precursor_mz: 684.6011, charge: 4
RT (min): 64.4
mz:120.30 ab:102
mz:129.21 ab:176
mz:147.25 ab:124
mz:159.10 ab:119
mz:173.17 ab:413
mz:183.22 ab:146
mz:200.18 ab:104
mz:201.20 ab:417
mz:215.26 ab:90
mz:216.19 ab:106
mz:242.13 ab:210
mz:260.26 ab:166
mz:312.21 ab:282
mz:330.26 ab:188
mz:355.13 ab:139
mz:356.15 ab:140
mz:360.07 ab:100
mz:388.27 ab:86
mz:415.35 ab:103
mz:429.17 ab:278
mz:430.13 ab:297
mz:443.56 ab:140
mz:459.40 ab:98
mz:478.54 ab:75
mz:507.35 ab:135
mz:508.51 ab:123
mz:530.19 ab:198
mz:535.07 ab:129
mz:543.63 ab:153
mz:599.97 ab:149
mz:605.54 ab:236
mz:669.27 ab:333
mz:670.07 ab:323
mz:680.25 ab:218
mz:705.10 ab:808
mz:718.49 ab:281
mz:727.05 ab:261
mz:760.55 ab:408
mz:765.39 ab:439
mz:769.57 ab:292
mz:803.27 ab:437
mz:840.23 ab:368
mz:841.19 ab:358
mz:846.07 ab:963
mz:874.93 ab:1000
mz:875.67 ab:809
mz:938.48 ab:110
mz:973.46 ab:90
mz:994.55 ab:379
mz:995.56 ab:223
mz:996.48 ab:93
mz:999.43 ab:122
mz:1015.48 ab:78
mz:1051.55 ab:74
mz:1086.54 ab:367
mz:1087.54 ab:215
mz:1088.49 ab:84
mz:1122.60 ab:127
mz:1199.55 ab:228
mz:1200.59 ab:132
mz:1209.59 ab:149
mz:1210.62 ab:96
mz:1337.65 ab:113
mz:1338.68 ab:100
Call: LSELDDRADALQAGASQFETSAAKLK (high, 99%)
Chemical formula: C116H191N33O43
Calculated monoisotopic mass: 2734.3774 Da
Intensity explained: 60%
Cleavages seen: 18 of 25
Observed mass: 2734.375 Da
Stretches of unproven order: D6-D9, G14-A15, F18-E19, T20-A22
Fragment assignments:
* 129.21 = y1-H2O
* 147.25 = y1
* 173.17 = a2
* 183.22 = b2-H2O
* 201.20 = b2
* 242.13 = y2-H2O
* 260.26 = y2
* 312.21 = b3-H2O
* 330.26 = b3
* 388.27 = y3
* 415.35 = b7^2 or a4
* 459.40 = y4
* 605.54 = y11^2
* 669.27 = y13^2
* 680.25 = p-H2O^4
* 705.10 = y14^2
* 718.49 = y7
* 727.05 = y21^3
* 765.39 = y22^3
* 846.07 = y24^3
* 874.93 = y25^3
* 994.55 = y9
* 995.56 = y9 M+1
* 1015.48 = b9
* 1086.54 = b10
* 1087.54 = b10 M+1
* 1122.60 = y10
* 1199.55 = b11
* 1200.59 = b11 M+1
* 1209.59 = y11
* 1210.62 = y11 M+1
* 1337.65 = y13
* 1338.68 = y13 M+1

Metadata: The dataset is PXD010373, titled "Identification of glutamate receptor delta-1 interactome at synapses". Derived from Mus musculus. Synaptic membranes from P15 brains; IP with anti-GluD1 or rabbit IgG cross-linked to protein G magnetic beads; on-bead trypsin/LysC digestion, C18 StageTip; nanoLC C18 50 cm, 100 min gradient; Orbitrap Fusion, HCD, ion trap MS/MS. Recorded for this sample: strain: Swiss; material: brain synaptic membrane fraction; time: postnatal day 15; extract: immunoprecipitation, on-bead tryptic digest. Protein digestion was performed with trypsin. The peptide ions were fragmented by HCD; the mass spectrometer was Orbitrap Fusion Lumos. MS2 resolution: low (0.5 m/z tolerance).